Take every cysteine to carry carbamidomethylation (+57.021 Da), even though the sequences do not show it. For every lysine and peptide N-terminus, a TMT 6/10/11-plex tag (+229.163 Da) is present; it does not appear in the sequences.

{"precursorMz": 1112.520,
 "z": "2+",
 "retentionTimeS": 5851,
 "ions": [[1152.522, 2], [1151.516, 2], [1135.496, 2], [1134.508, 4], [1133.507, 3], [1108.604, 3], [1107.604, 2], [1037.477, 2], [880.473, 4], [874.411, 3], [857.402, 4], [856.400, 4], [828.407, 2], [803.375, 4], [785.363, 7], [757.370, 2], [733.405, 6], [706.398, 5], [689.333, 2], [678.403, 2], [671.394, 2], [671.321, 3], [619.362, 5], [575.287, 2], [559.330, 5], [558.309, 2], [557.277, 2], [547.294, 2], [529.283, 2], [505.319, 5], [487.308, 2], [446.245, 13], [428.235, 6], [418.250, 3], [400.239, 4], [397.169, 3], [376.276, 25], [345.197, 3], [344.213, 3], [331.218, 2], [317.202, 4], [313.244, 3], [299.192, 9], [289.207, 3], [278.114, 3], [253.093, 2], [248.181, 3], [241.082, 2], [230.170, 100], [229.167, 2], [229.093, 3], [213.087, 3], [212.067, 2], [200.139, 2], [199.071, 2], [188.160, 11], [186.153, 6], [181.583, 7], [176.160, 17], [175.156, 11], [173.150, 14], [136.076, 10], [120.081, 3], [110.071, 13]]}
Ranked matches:
1) SEENNAY[Phospho]NLFNNEK (firm, 98%)
PTMs: phosphorylation on Y7; Calculated mass: 2223.0251 Da; Intensity explained: 57%; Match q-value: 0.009; Species: Plasmodium falciparum
Annotation: whole tag 230.170, y1 376.276, b2 446.245, Y immonium 136.076, b5-H2O 785.363, y4 733.405, b2-H2O 428.235, y2 505.319, y3 619.362, y5 880.473, b1 317.202, b5 803.375, b6-H2O 13C 857.402, b6-H2O 856.400, F immonium 120.081, a1 289.207, a2 418.250, b4-H2O 671.321, b6 874.411, b3-H2O 557.277, b3 575.287, y2-H2O 487.308, b4 689.333, a3 547.294, y7 1107.604

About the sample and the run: Taxon: Plasmodium falciparum 3D7. Sample conditions: strain: 3D7 DiCre PP7-HA:loxP; material: schizonts (saponin-lysed parasite pellet); medium: RPMI 1640 with Albumax II in human erythrocytes; extract: SMOAC phosphopeptide enrichment, basic reversed-phase fractionation; tmt channels: vehicle (DMSO) vs rapamycin-induced PP7 disruption, 5 each; fraction: fraction 4. Peptides were produced with trypsin as the protease. Peptides were fragmented with HCD and the spectra were recorded on Orbitrap Eclipse.